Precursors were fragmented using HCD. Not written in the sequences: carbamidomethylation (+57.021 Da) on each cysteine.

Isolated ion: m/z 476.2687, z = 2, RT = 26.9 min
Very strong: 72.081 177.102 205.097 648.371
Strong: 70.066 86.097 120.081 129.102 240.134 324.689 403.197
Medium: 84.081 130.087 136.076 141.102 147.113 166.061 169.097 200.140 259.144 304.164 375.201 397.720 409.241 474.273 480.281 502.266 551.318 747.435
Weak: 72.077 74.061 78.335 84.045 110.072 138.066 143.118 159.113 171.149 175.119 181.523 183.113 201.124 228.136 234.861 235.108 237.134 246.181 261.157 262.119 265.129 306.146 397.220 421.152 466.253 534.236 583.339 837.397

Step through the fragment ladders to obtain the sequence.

The precursor is at m/z 476.2687, its charge is 2+, and its neutral mass is 950.523 Da.

y series, reading in from the C-terminus, initial value water plus a proton (19.018):
y1 147.113: +128.095 = K
y2 246.181: +99.068 = V
y3 409.241: +163.060 = Y
y4 480.281: +71.040 = A
y5 551.318: +71.037 = A
y6 648.371: +97.053 = P
y7 747.435: +99.064 = V
MH+ - last y ion: 204.10 = possibly F + G (order not shown)

Stepping through the b ions from the N-terminus, beginning from a proton (1.007):
b2 205.097: +204.090 = possibly F + G (order not shown)
b3 304.164: +99.067 = V

Together the steps give [204.090]VPAAYVK, with each open stretch written as its mass.

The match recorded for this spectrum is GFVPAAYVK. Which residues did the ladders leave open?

Gap 204.090 -> GF (204.090)
Calculated mass 950.523 Da; observed 950.523 Da.

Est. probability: 0.99
Explained peaks:
70.066	P immonium
72.081	V immonium
84.081	K-NH3 immonium
120.081	F immonium
129.102	y1-H2O+
130.087	y1-NH3+
136.076	Y immonium
141.102	int. PA-CO
147.113	y1+
169.097	int. PA
177.102	a2+
205.097	b2+
235.108	int. AY
240.134	int. PAA
246.181	y2+
304.164	b3+
306.146	int. AAY
324.689	y6++
403.197	int. PAAY
409.241	y3+
480.281	y4+
502.266	int. PAAYV
551.318	y5+
648.371	y6+
747.435	y7+